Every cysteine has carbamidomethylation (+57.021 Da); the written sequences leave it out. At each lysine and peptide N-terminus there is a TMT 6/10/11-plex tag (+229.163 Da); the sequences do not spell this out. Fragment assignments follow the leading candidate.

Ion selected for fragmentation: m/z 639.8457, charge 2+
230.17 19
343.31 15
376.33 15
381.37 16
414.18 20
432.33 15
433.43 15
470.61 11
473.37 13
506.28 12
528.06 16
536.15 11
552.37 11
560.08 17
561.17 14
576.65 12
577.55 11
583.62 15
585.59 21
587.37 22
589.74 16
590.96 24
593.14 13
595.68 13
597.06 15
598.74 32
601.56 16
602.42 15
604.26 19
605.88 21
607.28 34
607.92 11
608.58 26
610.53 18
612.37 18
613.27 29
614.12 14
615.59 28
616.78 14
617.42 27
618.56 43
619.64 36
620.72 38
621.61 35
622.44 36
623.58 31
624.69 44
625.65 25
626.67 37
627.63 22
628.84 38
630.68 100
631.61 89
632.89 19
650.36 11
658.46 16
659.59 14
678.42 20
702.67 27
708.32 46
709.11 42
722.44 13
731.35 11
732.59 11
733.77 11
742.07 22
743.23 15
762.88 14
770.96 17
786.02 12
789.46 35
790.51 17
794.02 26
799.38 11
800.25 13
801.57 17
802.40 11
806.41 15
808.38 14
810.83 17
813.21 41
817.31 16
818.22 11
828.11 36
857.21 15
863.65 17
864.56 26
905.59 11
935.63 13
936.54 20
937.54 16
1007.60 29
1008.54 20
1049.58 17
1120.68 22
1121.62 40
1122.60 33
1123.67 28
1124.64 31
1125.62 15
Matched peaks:
* 343.31 = y3 +APR
* 678.42 = y6 +GMF
* 806.41 = y7 +Q
* 905.59 = y8 +V
* 473.37 = b3 +GSV
* 601.56 = b4 +Q
* 658.46 = b5 +G
* 789.46 = b6 +M
* 936.54 = b7 +F
* 1007.60 = b8 +A
* 630.68 = p-H2O(2+)
* 790.51 = b6 isotope
* 1008.54 = b8 isotope
Best hit: GSVQGMFAPR (99%)
Molecular formula: C53[13C]4H92N15[15N]O15S; Calculated mass: 1277.6753 Da; Precursor mass error: +1.2 ppm; Matched intensity: 15%; Cleavages seen: 7 of 9; Observed mass: 1277.677 Da; Order taken from the database: G1-S2, P9-R10

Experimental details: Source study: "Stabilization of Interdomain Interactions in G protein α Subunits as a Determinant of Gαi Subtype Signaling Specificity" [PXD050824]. The specimen is from Homo sapiens. Digestion protease: trypsin. MS instrument: Orbitrap Fusion | fragmentation: CID. Expect fragment mass errors of up to 0.5 m/z.